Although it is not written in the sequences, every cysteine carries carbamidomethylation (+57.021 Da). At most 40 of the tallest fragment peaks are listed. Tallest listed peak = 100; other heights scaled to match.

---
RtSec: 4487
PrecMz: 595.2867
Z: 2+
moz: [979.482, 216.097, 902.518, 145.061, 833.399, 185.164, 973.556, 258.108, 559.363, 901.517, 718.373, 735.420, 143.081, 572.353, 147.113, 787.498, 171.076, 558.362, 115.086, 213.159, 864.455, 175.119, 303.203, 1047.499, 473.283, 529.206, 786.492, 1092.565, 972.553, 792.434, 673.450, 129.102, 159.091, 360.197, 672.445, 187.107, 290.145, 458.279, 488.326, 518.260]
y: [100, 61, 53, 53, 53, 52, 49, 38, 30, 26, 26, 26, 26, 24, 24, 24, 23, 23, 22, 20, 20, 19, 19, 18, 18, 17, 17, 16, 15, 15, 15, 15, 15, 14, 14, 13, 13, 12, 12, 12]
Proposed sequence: AADVDSLIDDR
Certainty: almost certain, 99%
Formula: C48H80N14O21
Theoretical neutral mass: 1188.5622 Da
Precursor mass error: -2.9 ppm
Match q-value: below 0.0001
Marked peaks:
y7: 833.399
b3: 258.108
y6: 718.373
b2: 143.081
a2: 115.086
y1: 175.119
y9: 1047.499
y2: 290.145
y4: 518.260

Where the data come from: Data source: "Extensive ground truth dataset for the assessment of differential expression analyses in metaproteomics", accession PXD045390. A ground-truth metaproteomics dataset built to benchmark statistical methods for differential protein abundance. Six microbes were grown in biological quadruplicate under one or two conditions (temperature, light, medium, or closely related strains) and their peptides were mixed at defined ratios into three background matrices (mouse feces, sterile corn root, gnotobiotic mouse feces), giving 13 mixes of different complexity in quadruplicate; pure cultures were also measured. FASP (pure cultures, matrix 1) or S-Trap (matrices 2, 3) lysis and tryptic digestion, C18 desalting; peptides mixed at defined ratios; 1 µg on 75 cm C18 nanoLC, 140 min gradient, Orbitrap Exploris 480 DDA top15. Proteolytic enzyme: trypsin. Note that the data were acquired on Orbitrap Exploris 480 with HCD fragmentation.